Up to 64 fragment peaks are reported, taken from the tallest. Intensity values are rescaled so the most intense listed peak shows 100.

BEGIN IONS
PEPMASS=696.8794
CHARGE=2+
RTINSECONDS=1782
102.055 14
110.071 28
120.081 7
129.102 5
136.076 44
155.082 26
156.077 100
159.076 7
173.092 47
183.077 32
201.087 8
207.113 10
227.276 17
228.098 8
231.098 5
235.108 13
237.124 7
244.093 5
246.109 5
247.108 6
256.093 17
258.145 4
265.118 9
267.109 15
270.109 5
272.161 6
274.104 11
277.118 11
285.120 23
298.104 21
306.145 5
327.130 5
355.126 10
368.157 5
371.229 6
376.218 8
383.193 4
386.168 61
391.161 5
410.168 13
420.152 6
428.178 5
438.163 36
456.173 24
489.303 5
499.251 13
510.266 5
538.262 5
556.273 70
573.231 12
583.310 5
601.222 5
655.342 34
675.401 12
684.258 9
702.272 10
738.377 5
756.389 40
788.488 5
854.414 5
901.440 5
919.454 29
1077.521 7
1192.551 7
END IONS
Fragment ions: 136.076 is imm Y, 235.108 is b2, 675.401 is y7, 207.113 is a2, 376.218 is y4, 306.145 is b3, 788.488 is y8, 129.102 is y1-H2O, 489.303 is y5
Peptide call: YAAANNLSVIGATK
Probability correct: 0.90
Modified residues: none; Calculated mass: 1391.7409 Da; Share of listed intensity explained: 11%; Order not shown by the fragments: Y1-A2, A4-N6, S8-V9, G11-K14

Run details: The protease here was trypsin. Peptides were fragmented with HCD.